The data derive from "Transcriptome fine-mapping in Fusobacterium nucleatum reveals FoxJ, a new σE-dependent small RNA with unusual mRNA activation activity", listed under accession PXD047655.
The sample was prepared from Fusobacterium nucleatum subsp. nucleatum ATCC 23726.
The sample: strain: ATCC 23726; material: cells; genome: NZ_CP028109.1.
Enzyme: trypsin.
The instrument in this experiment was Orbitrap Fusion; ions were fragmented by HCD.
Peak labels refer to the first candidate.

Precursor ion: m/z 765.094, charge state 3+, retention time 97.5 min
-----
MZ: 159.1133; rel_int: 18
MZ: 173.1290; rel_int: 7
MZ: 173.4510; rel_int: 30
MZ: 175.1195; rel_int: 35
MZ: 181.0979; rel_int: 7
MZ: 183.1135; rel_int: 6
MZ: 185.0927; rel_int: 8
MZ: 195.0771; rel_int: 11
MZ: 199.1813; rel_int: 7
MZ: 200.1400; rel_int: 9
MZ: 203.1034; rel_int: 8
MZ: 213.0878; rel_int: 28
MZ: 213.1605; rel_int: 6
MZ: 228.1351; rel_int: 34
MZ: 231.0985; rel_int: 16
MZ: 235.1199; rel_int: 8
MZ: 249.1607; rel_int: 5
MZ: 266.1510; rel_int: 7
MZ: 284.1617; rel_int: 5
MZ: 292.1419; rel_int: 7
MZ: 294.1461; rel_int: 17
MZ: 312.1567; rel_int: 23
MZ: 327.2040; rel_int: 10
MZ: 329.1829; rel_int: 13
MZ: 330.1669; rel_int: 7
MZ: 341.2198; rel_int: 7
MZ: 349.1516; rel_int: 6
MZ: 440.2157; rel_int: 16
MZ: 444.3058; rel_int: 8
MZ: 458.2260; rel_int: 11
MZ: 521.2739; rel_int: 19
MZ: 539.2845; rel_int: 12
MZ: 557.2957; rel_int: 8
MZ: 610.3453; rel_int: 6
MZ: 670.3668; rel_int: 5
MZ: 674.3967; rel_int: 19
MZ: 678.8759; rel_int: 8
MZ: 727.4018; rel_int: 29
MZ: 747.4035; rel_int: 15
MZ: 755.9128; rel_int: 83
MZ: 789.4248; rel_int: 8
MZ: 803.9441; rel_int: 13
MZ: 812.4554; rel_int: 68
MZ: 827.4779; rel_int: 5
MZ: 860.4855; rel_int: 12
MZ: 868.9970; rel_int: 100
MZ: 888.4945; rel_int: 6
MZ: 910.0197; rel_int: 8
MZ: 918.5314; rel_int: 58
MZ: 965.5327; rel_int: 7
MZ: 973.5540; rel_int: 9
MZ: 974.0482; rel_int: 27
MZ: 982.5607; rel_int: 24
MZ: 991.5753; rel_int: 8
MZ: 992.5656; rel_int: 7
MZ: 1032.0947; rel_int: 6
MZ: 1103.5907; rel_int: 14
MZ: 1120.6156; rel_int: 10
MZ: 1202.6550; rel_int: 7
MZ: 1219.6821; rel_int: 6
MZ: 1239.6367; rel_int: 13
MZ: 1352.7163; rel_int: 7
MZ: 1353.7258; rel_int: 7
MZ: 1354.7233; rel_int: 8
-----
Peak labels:
175.1195 → y1
200.1400 → int VQ-CO
203.1034 → a2
213.0878 → b2-H2O
213.1605 → int VI
228.1351 → int VQ
231.0985 → b2
235.1199 → int PH
292.1419 → int GPH
312.1567 → b3-H2O
327.2040 → int VQV
329.1829 → int TVQ
330.1669 → b3
341.2198 → int QVI
440.2157 → b4-H2O
444.3058 → y3
458.2260 → b4
539.2845 → b5-H2O
557.2957 → b5
610.3453 → y10++
674.3967 → y5
678.8759 → y11++
727.4018 → y12++
747.4035 → y13-NH3++
755.9128 → y13++
803.9441 → y14-NH3++
812.4554 → y14++
827.4779 → y7-NH3
860.4855 → y15-NH3++
868.9970 → y15++
910.0197 → y16-NH3++
918.5314 → y16++
973.5540 → y8-H2O
974.0482 → y17-NH3++
982.5607 → y17++
991.5753 → y8
1032.0947 → y18++
1103.5907 → y9-NH3
1120.6156 → y9
1202.6550 → y10-NH3
1219.6821 → y10
Leading candidate: ETVQVIIGPHVEFVATELRR (secure, 99%)
Chemical formula: C103H169N29O30; Explained intensity: 78%; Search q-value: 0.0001; Source protein: PTS system, N-acetylglucosamine-specific IIBC component (nagE, D5REM5); Neutral mass: 2292.260 Da
Probably co-isolated: SVYQGQYILSTYVDGSLNRK (3+, m/z 764.39): y7 789.4248, y8 888.4945, y11 1239.6367, y12 1352.7163